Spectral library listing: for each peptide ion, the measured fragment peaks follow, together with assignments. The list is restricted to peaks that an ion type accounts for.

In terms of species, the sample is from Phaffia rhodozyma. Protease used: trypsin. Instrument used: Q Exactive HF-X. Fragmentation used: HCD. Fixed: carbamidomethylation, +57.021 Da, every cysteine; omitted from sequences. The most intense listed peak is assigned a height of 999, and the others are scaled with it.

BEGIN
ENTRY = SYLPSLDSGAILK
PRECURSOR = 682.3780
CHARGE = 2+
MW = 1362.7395
mz,norm. int.,assignment
136.076,48,imm(Y)
147.113,66,y1
223.108,843,a2
251.102,999,b2
260.197,67,y2
364.187,79,b3
413.202,119,internal-PSLD
500.787,623,y10(2+)
557.333,65,y11(2+)
588.371,164,y6
703.398,174,y7
816.481,151,y8
903.514,265,y9
1000.567,925,y10
1113.655,65,y11
END
Certainty: 0.99

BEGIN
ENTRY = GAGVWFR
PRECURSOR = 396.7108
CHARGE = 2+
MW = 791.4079
mz,norm. int.,assignment
120.081,167,imm(F)
129.066,297,b2
129.102,458,internal-GV-CO
157.097,60,internal-GV
158.092,45,a3
159.092,95,imm(W)
175.119,359,y1
186.087,235,b3
257.160,185,a4
285.155,27,b4
305.161,77,y2-NH3
322.187,185,y2
334.155,31,internal-WF
343.175,37,internal-GVW
387.705,108,precursor-H2O(2+)
491.239,68,y3-NH3
508.266,999,y3
607.334,101,y4
664.356,712,y5
END
Certainty: 0.99